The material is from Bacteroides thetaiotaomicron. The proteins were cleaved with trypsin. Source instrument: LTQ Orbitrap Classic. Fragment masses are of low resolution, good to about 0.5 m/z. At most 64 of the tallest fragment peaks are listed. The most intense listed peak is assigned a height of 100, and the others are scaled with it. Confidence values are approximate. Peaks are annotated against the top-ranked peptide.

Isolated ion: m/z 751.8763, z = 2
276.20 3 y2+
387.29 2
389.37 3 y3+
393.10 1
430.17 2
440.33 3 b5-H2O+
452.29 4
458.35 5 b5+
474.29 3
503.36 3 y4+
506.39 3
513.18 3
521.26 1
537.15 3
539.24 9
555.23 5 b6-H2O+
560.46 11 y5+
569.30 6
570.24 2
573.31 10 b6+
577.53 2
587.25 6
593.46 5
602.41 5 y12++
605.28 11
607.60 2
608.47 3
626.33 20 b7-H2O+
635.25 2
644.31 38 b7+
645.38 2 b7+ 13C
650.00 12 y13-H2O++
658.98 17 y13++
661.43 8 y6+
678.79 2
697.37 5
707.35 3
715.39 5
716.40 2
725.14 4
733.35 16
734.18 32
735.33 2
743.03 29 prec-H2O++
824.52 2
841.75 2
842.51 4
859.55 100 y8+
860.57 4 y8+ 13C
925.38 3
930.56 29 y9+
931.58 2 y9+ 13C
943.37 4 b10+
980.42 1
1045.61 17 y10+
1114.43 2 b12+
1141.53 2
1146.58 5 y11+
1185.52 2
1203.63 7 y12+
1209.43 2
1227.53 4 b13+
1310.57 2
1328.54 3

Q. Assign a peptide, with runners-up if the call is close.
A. ADIGTDAPTTGNLTR
Confidence: 99%
Next best: none

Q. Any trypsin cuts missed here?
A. Missed cleavages: none.